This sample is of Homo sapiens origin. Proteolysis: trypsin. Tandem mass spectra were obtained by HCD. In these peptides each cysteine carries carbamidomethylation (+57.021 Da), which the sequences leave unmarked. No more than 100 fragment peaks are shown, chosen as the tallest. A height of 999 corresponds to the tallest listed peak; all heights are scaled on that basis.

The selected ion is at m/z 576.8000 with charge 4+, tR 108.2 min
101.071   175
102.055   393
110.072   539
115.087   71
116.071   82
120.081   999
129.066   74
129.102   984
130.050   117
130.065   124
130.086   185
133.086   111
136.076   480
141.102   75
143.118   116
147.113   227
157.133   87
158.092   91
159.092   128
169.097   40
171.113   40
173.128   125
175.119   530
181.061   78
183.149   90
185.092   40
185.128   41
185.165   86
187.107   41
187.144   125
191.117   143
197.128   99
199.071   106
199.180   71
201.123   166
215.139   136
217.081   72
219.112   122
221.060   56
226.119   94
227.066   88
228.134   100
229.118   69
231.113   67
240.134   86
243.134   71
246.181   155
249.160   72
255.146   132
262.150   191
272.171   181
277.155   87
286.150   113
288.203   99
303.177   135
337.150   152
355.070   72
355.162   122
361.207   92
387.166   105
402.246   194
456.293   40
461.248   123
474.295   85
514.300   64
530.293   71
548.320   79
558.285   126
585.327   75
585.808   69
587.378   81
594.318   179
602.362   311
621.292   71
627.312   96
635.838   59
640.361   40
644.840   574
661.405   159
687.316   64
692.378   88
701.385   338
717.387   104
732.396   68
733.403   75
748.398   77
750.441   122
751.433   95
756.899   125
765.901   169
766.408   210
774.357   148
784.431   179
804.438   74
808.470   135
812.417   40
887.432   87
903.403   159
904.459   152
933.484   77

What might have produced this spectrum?
KINSDSEELTQRWDSLVQR (high, 90%)

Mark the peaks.
644.840 [y10++] | 175.119 [y1] | 102.055 [imm. E] | 701.385 [y11++] | 602.362 [y5] | 766.408 [y12++ iso1] | 402.246 [y3] | 594.318 [y9++] | 101.071 [imm. Q] | 765.901 [y12++] | 903.403 [b8] | 774.357 [b7] | 303.177 [y2] | 159.092 [imm. W] | 558.285 [b5] | 756.899 [y12-H2O++] | 286.150 [y2-NH3] | 717.387 [y6] | 627.312 [b6-H2O] | 158.092 [y1-NH3] | 692.378 [y11-H2O++] | 585.327 [y5-NH3] | 530.293 [y8++] | 585.808 [y9-NH3++] | 635.838 [y10-H2O++]

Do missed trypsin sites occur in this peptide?
Cleavage was missed after K1 and R12, for a total of 2.

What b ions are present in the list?
b5, b7 and b8.

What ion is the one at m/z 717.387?
m/z 717.387 = y6; the last 6 residues (DSLVQR), charge 1+.

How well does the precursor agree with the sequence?
The expected m/z is 576.7949, making the error +8.8 ppm.